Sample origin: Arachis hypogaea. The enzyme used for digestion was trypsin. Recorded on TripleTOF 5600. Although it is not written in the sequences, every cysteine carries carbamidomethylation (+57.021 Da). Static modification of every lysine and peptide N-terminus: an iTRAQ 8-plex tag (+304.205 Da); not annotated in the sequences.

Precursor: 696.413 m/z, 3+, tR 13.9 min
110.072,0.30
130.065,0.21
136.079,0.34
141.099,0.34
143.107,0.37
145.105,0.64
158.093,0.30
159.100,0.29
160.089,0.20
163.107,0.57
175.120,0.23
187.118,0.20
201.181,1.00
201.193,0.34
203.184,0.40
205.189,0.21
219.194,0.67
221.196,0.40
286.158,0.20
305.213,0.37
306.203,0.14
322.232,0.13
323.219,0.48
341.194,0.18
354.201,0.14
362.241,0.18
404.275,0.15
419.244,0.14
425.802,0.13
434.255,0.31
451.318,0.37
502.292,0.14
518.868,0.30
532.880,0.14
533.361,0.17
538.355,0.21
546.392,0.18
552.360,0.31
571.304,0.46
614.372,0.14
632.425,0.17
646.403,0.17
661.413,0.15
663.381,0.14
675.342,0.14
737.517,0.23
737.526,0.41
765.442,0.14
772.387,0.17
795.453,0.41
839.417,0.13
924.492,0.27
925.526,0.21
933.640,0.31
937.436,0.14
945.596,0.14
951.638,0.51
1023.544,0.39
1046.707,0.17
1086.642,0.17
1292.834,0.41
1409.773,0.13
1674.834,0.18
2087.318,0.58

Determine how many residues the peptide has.
The peptide has 11 residues.

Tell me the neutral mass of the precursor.
It comes to 2086.217 Da, via (m/z − 1.00728) × 3.

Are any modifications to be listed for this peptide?
No.

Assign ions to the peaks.
y1 451.318 | y2 552.360 | y5 795.453 | y6 924.492 | y7 1023.544 | b1 737.517 | b2++ 425.802 | b3 951.638 | b4++ 532.880 | b6 1292.834 | y3-H2O 663.381 | b3-H2O 933.640 | b4-H2O 1046.707 | tag ion 305.213

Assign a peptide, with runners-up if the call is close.
  KLTIVEGGETK (0.99)

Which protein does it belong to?
Bet v I/Major latex protein domain-containing protein (Ahy_A01g001027, A0A445ELU7), residues 54 to 64.